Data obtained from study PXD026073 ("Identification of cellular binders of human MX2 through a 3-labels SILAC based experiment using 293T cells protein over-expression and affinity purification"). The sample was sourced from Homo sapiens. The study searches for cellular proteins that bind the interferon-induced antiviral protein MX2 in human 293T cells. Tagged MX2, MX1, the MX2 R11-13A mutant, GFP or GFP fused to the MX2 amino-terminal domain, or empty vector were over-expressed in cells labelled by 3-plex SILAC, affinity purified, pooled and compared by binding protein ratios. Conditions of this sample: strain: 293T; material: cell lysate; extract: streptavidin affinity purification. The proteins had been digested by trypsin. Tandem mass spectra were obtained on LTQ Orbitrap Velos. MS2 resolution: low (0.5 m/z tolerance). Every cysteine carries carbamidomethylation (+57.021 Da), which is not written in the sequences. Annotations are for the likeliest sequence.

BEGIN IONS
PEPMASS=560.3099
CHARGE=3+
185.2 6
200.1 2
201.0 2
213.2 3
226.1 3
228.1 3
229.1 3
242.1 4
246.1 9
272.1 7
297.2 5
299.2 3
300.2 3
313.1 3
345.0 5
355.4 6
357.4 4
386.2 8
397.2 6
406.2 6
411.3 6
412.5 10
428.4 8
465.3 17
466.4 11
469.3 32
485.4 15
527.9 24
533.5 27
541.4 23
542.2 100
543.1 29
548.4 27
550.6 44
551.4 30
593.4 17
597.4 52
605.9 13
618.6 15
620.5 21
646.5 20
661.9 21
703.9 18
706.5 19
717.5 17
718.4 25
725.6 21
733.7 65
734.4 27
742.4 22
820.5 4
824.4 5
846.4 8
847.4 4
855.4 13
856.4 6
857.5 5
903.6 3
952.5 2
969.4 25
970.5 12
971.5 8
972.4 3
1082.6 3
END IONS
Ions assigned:
m/z 313.1: y2
m/z 469.3: y4
m/z 597.4: y5
m/z 299.2: y5(2+)
m/z 824.4: y7
m/z 397.2: b4
m/z 742.4: b7
m/z 855.4: b8
m/z 428.4: b8(2+)
m/z 969.4: b9
m/z 485.4: b9(2+)
m/z 1082.6: b10
m/z 542.2: b10(2+)
m/z 605.9: b11(2+)
m/z 952.5: b9-17
m/z 856.4: b8+i
m/z 970.5: b9+i
Assignment: SPLVMDVLNIQGVQR(+10)
Assignment confidence: 99%
Mods: a heavy SILAC label on R15; Chemical formula: C66[13C]6H125N17[15N]4O22S; Calculated mass: 1677.9111 Da; Mass error: -1.9 ppm; Bond coverage: 7 of 14; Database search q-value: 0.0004; Protein's organism: Homo sapiens; Precursor neutral mass: 1677.908 Da; Order not fixed by the main ion series: S1-V4, M5-V7, G12-V13, Q14-R15